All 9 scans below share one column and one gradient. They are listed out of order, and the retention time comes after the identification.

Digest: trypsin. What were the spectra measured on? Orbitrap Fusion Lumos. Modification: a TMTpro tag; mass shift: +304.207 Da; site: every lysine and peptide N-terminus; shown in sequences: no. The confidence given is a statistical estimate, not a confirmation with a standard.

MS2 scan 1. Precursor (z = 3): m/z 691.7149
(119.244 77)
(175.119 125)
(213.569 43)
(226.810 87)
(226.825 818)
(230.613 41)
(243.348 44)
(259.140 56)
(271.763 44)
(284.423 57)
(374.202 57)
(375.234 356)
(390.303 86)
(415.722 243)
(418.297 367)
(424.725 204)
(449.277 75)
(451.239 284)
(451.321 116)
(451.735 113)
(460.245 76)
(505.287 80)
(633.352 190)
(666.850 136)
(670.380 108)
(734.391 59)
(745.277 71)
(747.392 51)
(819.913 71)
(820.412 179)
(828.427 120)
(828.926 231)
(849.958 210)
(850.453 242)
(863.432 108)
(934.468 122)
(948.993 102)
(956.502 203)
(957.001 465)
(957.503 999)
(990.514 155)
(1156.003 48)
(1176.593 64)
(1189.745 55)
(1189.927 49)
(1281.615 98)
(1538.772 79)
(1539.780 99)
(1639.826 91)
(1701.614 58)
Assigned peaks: 418.297: b1, 375.234: y3, 850.453: b12^2+i, 828.926: y14^2+i, 849.958: b12^2, 666.850: y11^2, 175.119: y1, 934.468: y8, 828.427: y14^2, 863.432: y7, 670.380: b9^2, 390.303: a1, 505.287: b6-17^2, 449.277: b5^2, 819.913: y14-17^2, 1176.593: y10, 734.391: y6, 259.140: y2-17
Match: LPPEREIAEMLDVTR [0.99]
Recorded at 85.0 min

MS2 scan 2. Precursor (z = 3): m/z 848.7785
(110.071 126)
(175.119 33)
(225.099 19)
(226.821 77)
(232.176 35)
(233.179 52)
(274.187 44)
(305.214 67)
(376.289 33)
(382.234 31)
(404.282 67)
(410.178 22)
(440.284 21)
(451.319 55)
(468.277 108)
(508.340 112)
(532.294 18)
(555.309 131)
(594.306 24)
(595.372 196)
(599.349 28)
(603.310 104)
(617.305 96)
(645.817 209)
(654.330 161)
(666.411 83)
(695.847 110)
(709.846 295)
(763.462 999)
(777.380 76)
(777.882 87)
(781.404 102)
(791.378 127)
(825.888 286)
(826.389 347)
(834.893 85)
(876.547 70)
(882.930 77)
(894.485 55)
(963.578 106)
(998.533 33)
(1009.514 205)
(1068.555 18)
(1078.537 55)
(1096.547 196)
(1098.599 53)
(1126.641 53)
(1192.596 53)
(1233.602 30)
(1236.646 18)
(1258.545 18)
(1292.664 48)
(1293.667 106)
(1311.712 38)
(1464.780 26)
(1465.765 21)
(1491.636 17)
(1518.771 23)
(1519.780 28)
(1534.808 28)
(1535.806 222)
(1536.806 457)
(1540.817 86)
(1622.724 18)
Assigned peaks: 763.462: y5, 826.389: b12-18^2+i, 709.846: b10^2, 825.888: b12-18^2, 1535.806: y12, 645.817: b9^2, 1009.514: b6, 1096.547: b7, 595.372: y3, 555.309: b2, 791.378: b11^2, 110.071: imm. H, 508.340: y2, 468.277: b1, 963.578: y7, 781.404: b4, 617.305: b8^2, 834.893: b12^2, 666.411: y4, 882.930: b13-17^2, 876.547: y6, 305.214: cleaved tag, 894.485: b5, 1078.537: b7-18, 451.319: y1, 1126.641: y8, 1311.712: y10, 382.234: y5^2, 1233.602: b8, 410.178: internal SHGQ, 440.284: a1, 225.099: internal SH, 1068.555: a7
Match: YSPELDSHGQYSLPASGK [0.99]
Recorded at 59.8 min

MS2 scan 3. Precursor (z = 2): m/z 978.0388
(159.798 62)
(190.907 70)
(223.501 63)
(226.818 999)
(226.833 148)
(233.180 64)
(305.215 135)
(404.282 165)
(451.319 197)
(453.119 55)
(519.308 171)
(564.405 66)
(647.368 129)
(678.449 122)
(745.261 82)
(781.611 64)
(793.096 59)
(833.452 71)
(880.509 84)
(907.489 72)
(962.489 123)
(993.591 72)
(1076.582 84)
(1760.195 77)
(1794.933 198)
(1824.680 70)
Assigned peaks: 451.319: y1, 519.308: b2, 404.282: b1, 305.215: cleaved tag, 647.368: b4, 962.489: b6, 678.449: y3, 880.509: y5, 993.591: y6, 833.452: b5, 564.405: y2
Match: VDGAWELSDNLK [0.99]
Recorded at 77.2 min

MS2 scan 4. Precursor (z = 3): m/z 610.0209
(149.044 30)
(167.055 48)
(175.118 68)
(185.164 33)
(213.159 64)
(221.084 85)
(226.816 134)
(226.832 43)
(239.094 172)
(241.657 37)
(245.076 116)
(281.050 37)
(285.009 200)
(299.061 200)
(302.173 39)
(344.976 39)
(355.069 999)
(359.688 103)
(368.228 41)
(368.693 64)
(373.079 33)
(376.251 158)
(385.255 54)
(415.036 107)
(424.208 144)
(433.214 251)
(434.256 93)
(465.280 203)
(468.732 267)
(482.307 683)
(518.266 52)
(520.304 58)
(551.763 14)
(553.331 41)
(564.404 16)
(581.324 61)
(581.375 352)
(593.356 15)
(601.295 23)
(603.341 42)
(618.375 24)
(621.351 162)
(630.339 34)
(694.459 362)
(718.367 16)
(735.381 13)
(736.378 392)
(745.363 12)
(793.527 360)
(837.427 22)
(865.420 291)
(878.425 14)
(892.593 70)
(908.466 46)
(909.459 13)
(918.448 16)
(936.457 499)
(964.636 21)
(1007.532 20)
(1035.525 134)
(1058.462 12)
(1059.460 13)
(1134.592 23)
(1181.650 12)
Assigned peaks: 482.307: y4, 936.457: b7, 736.378: b5, 694.459: y6, 793.527: y7, 581.375: y5, 865.420: b6, 465.280: y4-17, 621.351: b4, 376.251: b1, 1035.525: b8, 245.076: internal DE, 892.593: y8, 175.118: y1, 213.159: internal VL, 520.304: b3, 385.255: y3, 908.466: a7, 603.341: b4-18, 368.228: y3-17, 241.657: y4^2, 185.164: internal VL-28, 1134.592: b9, 837.427: a6, 1007.532: a8, 918.448: b7-18, 718.367: b5-18, 593.356: a4
Match: ASGTDEAVVLVPPIR [0.99]
Recorded at 74.2 min

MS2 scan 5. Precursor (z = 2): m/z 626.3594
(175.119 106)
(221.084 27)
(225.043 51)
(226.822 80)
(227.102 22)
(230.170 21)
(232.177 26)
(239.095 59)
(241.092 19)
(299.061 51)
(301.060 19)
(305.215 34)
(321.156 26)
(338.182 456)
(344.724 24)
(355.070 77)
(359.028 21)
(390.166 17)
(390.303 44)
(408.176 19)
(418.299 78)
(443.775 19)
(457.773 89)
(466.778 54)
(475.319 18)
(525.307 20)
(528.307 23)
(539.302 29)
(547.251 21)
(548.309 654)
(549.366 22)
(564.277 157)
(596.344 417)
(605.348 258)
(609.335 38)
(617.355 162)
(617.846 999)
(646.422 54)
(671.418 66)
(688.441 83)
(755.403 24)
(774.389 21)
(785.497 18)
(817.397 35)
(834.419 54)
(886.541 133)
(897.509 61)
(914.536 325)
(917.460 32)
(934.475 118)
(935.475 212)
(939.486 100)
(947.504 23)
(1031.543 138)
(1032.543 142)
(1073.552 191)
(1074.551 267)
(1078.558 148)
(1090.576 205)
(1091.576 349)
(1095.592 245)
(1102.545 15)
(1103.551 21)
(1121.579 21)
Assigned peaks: 617.846: p-17^2, 338.182: y2, 914.536: b6, 617.355: p-18^2, 564.277: y4, 886.541: a6, 175.119: y1, 457.773: b6^2, 688.441: b4, 418.299: b1, 671.418: b4-17, 897.509: b6-17, 834.419: y7, 390.303: a1, 817.397: y7-17, 305.215: cleaved tag, 539.302: b7^2, 321.156: y2-17, 344.724: b4^2, 547.251: y4-17, 475.319: b2, 785.497: b5, 390.166: internal PEY
Match: LGGRPEYR [0.99]
Recorded at 36.4 min

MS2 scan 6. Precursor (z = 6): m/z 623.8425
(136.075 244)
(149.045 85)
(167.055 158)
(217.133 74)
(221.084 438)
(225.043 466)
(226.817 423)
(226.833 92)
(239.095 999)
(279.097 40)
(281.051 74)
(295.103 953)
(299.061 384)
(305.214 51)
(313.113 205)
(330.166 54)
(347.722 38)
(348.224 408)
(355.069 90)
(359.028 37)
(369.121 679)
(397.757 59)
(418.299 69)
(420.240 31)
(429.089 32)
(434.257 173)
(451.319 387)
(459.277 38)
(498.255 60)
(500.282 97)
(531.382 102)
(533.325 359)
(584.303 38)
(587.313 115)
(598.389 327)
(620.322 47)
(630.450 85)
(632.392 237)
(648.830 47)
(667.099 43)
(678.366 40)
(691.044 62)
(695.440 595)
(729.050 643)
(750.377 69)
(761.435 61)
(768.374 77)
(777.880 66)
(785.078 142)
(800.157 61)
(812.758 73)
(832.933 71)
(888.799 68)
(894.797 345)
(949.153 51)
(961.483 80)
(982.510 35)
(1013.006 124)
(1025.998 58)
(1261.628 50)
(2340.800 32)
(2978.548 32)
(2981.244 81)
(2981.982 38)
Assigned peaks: 729.050: b13^3, 695.440: y3, 348.224: y3^2, 451.319: y1, 533.325: b2, 894.797: b18^3, 598.389: y2, 136.075: imm. Y, 632.392: b3, 434.257: b1, 785.078: b15^3, 761.435: b4, 498.255: internal PATLD, 397.757: y4^2, 330.166: internal TLD, 305.214: cleaved tag, 949.153: b19^3
Match: EVVEQEYRDQGKDPATLDYVVPFK [0.99]
Recorded at 77.8 min

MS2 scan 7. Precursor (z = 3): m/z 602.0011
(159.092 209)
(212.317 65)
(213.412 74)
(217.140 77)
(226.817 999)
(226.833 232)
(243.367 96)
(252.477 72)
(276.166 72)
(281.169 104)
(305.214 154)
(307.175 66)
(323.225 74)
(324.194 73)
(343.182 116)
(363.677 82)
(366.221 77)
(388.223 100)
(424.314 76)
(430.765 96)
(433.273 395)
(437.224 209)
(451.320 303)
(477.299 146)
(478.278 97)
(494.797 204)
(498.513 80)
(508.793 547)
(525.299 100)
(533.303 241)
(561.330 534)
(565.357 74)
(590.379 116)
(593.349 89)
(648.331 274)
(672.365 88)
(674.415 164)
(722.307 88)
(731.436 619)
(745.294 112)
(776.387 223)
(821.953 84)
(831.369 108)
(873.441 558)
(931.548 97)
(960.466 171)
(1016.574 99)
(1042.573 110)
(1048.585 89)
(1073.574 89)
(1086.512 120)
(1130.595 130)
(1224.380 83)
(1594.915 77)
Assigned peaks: 731.436: b4, 873.441: y8, 561.330: b2, 433.273: b1, 648.331: y6, 533.303: y5, 776.387: y7, 437.224: y8^2, 960.466: y9, 674.415: b3, 305.214: cleaved tag, 931.548: b6, 276.166: y2
Match: QQLGLSPQDSLGTR [0.99]
Recorded at 57.6 min

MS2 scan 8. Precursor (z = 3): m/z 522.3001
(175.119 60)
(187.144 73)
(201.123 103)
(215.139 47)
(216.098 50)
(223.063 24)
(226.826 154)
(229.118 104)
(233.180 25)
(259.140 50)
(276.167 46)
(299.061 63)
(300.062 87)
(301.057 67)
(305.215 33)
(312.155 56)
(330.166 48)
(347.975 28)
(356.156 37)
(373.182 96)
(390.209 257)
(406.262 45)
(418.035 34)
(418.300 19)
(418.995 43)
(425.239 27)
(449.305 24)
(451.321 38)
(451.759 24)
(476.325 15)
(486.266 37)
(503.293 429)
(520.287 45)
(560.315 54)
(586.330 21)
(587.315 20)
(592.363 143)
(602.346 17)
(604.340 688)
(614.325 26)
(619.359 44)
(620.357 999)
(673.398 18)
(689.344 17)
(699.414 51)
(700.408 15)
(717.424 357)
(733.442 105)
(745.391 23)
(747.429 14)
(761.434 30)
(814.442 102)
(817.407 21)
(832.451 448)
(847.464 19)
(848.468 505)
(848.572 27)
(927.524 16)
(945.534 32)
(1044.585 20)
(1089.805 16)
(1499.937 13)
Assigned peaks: 620.357: b3, 604.340: y5, 848.468: b5, 832.451: y7, 503.293: y4, 717.424: y6, 390.209: y3, 592.363: a3, 733.442: b4, 229.118: internal LD, 201.123: internal LD-28, 814.442: y7-18, 373.182: y3-17, 187.144: internal LT-28, 175.119: y1, 312.155: internal DLT-18, 699.414: y6-18, 216.098: internal NT, 259.140: y2-17, 330.166: internal DLT, 215.139: internal LT, 276.167: y2, 406.262: b1, 486.266: y4-17, 305.215: cleaved tag, 945.534: y8, 586.330: y5-18, 587.315: y5-17, 602.346: b3-18, 927.524: y8-18
Match: TDVLDLTINTR [0.99]
Recorded at 73.9 min

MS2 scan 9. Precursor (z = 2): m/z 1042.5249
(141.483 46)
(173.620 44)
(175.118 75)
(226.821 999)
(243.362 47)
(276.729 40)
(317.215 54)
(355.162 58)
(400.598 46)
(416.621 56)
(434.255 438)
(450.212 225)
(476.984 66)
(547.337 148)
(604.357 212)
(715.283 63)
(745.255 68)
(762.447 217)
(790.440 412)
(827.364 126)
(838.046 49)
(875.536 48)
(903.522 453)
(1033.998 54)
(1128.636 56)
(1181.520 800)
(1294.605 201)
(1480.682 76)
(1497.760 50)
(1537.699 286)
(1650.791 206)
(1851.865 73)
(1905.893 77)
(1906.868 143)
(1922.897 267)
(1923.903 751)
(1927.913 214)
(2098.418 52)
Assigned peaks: 1181.520: y10, 903.522: b5, 434.255: b1, 790.440: b4, 1537.699: y13, 450.212: y4, 762.447: a4, 604.357: b3, 1650.791: y14, 1294.605: y11, 547.337: b2, 827.364: y7, 1480.682: y12, 175.118: y1, 355.162: internal PQE, 1128.636: b7, 1033.998: p-17^2
Match: ELGWLPQETFESGMR [0.99]
Recorded at 84.2 min